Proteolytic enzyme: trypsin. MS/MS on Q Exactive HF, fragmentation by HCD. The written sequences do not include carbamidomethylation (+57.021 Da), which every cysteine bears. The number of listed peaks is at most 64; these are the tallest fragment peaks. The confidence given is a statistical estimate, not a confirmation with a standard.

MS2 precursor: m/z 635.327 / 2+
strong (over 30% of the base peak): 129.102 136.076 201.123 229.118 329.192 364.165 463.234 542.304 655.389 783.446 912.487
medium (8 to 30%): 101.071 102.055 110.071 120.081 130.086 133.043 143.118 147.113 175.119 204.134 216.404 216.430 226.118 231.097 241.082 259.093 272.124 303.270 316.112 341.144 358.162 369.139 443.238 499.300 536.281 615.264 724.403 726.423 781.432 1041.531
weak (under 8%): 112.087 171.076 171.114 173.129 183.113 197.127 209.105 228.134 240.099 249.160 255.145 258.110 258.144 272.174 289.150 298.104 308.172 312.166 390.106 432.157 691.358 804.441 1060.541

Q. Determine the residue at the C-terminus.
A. That is arginine (R).

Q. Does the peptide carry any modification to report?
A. No, there is none to report.

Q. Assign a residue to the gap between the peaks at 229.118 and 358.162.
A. The gap amounts to 129.044; the matching residue is glutamate (E) at residue mass 129.043.

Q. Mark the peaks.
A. 175.119 [y1 +R], 329.192 [y3 +PG], 443.238 [y4 +N], 542.304 [y5 +V], 655.389 [y6 +I], 726.423 [y7 +A], 783.446 [y8 +G], 912.487 [y9 +E], 1041.531 [y10 +E], 229.118 [b2 +DI], 358.162 [b3 +E], 615.264 [b6 +EGA], 312.166 [y3-NH3], 201.123 [a2], 231.097 [internal EE-CO], 240.099 [internal EGA-H2O], 241.082 [internal EE-H2O], 258.110 [internal EGA], 259.093 [internal EE], 298.104 [internal EEG-H2O], 316.112 [internal EEG], 102.055 [E immonium], 112.087 [R-NH3 immonium]

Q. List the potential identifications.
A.
#1 DIEEGAIVNPGR (firm, 99%)

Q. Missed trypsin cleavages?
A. No site was missed.